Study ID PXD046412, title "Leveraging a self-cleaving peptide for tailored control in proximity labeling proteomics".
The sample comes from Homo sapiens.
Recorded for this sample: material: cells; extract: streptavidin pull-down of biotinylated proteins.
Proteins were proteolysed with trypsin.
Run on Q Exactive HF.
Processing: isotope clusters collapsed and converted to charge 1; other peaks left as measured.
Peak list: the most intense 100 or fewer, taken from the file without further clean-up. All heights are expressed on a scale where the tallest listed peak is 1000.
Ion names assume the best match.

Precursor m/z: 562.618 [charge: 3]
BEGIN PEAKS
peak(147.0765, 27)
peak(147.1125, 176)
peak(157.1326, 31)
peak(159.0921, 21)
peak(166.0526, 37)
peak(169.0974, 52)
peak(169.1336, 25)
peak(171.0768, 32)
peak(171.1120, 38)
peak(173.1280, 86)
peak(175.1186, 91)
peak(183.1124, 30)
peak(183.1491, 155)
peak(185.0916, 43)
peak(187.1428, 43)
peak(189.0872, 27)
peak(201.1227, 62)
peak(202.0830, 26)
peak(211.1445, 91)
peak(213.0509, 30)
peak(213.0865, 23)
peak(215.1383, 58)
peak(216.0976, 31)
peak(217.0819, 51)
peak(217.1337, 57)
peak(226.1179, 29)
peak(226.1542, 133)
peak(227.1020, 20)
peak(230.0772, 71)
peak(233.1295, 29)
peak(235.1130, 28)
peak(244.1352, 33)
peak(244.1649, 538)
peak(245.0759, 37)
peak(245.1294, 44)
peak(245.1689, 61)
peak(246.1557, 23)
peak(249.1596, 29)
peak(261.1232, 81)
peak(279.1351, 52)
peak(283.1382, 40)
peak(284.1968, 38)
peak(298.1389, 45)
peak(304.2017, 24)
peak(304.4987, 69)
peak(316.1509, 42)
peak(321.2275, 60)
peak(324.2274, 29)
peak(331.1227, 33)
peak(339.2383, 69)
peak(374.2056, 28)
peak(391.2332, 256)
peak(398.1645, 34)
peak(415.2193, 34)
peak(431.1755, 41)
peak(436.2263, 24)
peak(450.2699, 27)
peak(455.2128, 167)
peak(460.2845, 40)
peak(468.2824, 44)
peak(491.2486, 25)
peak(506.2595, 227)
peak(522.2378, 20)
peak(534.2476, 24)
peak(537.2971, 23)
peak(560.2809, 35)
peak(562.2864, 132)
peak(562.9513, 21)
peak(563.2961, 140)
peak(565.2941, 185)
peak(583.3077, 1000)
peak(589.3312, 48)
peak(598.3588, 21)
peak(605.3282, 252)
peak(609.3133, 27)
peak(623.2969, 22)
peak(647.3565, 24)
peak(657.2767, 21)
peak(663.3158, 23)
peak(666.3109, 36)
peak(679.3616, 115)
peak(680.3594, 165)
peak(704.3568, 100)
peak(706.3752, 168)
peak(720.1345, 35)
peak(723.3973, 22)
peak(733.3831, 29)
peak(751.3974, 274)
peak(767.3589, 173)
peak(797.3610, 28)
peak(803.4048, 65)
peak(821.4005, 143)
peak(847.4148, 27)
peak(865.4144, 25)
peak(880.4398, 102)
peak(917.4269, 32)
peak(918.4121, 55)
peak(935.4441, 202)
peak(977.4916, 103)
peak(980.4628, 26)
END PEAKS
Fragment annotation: 147.1125 y1 +K; 244.1649 y2 +P; 391.2332 y3 +F; 506.2595 y4 +D; 605.3282 y5 +V; 706.3752 y6 +T; 821.4005 y7 +D; 935.4441 y8 +N; 226.1542 b2 +KP; 339.2383 b3 +I; 468.2824 b4 +E; 583.3077 b5 +D; 680.3594 b6 +P; 751.3974 b7 +A; 980.4628 b9 +ND; 374.2056 y3-NH3; 917.4269 y8-H2O; 918.4121 y8-NH3; 321.2275 b3-H2O; 450.2699 b4-H2O; 565.2941 b5-H2O; 733.3831 b7-H2O; 723.3973 a7; 169.0974 int(PA); 173.1280 int(TV-CO); 183.1124 int(TV-H2O); 183.1491 int(PI-CO); 185.0916 int(DP-CO); 189.0872 int(DT-CO); 201.1227 int(TV); 202.0830 int(ND-CO); 211.1445 int(PI); 213.0865 int(DP); 217.0819 int(DT); 217.1337 int(FP-CO); 230.0772 int(ND); 245.0759 int(ED); 245.1294 int(FP); 283.1382 int(PAN); 298.1389 int(DTV-H2O); 316.1509 int(DTV); 331.1227 int(NDT); 398.1645 int(DPAN); 431.1755 int(DTVD); 455.2128 int(PIED); 245.1689 y2 isotope
Best hit: KPIEDPANDTVDFPK
ID confidence: 99%
Modifications: none
Matched intensity: 69%
Cleavages seen: 13 of 14
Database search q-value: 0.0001
Source protein: Catenin delta-1 (CTNND1, O60716)
Position in protein: 634-648
Species: Homo sapiens
Order not shown by the fragments: K1-P2